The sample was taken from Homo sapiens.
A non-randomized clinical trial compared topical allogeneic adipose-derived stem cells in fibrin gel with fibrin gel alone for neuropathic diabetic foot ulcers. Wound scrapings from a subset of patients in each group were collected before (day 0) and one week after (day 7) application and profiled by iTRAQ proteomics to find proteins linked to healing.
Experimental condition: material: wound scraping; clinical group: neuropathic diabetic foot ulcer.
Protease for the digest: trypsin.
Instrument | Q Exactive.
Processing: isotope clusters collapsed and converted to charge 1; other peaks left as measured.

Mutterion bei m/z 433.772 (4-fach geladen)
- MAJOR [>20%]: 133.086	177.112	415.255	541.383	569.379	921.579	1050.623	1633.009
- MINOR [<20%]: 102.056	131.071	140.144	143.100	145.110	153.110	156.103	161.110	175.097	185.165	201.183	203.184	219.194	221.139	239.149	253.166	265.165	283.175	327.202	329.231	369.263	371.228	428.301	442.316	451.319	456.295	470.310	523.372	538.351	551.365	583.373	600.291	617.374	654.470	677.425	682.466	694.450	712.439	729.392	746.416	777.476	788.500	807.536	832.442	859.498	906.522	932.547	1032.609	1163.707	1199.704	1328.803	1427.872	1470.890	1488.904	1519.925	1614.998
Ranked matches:
1) VLRSILENLRSK[iTRAQ8plex]	99%
Chemical formula: C69[13C]7H138N23[15N]O21
Explained intensity: 45%
Cleavages seen: 11 of 11
Protein: Fibrinogen beta chain (FGB, P02675)
Residues: 197-208
Protein's organism: Homo sapiens
Order not shown by the fragments: none
Annotated peaks: y_1 at 451.319; y_2 at 538.351; y_3 at 694.450; y_4 at 807.536; y_5 at 921.579; y_6 at 1050.623; y_7 at 1163.707; y_10 at 1519.925; y_11 at 1633.009; b_3 at 369.263; b_4 at 456.295; b_5 at 569.379; b_6 at 682.466; y_3-NH3 at 677.425; y_6-H2O at 1032.609; y_11-H2O at 1614.998; b_5-H2O at 551.365; a_2 at 185.165; a_4 at 428.301; a_5 at 541.383; a_6 at 654.470; int. LRSI at 470.310; Imm-E at 102.056